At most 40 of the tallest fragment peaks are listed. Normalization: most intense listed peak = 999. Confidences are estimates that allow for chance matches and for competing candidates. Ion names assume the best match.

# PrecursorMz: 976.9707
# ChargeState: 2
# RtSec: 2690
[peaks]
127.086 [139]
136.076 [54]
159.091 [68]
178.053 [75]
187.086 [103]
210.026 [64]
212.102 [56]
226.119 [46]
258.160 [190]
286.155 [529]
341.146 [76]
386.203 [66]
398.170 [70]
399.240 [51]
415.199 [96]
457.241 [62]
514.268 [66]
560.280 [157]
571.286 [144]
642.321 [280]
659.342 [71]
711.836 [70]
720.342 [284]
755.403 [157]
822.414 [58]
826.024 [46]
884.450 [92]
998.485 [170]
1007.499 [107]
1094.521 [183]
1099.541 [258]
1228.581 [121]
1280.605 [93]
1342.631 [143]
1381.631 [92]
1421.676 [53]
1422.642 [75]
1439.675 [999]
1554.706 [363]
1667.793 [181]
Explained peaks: 159.091 (W immonium); 212.102 (int PN); 258.160 (a2); 286.155 (b2); 341.146 (int PNE); 386.203 (y3); 399.240 (b3); 415.199 (int WLD); 457.241 (y4); 514.268 (b4); 571.286 (y5); 642.321 (y6); 711.836 (y13-NH3 2+); 720.342 (y13 2+); 755.403 (y7); 884.450 (y8); 998.485 (y9); 1099.541 (y10); 1228.581 (y11); 1342.631 (y12); 1421.676 (y13-H2O); 1422.642 (y13-NH3); 1439.675 (y13); 1554.706 (y14); 1667.793 (y15)
Sequences that fit:
#1 VWLDPNETNEIANANSR[+10.0083]	99%
Modifications: a heavy SILAC label on R17
Molecular formula: C76[13C]6H127N21[15N]4O30
Theoretical neutral mass: 1951.9263 Da
Precursor error: +0.3 ppm
Source protein: Large ribosomal subunit protein eL19 (RPL19, P84098)
Position in protein: 22-38
Species: Homo sapiens
Precursor neutral mass: 1951.927 Da
Residues the ladder does not order: V1-W2, N15-R17

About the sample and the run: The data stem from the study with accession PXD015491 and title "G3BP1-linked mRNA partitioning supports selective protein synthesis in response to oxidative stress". The biological source of the sample is Homo sapiens. Sample details: strain: PC-3; material: cells; extract: streptavidin pull-down of APEX-biotinylated proteins; silac mix: light empty-vector APEX control and heavy APEX-G3BP1. Proteolysis: trypsin. Instrument: Orbitrap Fusion Lumos (fragmentation by HCD).